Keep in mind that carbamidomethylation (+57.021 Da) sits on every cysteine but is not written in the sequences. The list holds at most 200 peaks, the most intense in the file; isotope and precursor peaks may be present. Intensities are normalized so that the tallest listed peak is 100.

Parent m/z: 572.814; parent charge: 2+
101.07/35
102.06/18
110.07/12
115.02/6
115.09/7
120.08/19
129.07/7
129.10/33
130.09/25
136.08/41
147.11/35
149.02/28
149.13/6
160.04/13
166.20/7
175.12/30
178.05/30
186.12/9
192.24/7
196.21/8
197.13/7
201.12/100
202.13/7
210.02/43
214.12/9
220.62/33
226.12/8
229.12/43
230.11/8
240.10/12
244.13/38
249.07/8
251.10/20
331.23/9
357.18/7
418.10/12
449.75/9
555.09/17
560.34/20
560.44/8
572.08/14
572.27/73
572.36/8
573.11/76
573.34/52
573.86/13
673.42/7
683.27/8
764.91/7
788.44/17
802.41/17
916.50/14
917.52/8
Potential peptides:
#1 VEQDLTQALK (confidence 99%)
Mods: none | Elemental formula: C49H85N13O18 | Monoisotopic mass: 1143.6136 Da | Share of listed intensity explained: 34% | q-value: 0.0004 | Measured neutral mass: 1143.613 Da
Assigned peaks:
101.07: imm. Q
102.06: imm. E
129.10: y1-H2O
130.09: y1-NH3
147.11: y1
201.12: a2
202.13: a2 13C
229.12: b2
331.23: y3
357.18: b3
449.75: y8-H2O^2
560.34: y5
673.42: y6
788.44: y7
916.50: y8

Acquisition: The enzyme used for digestion was trypsin. Run on Orbitrap Fusion. Note that fragments of known charge are reported as if singly charged.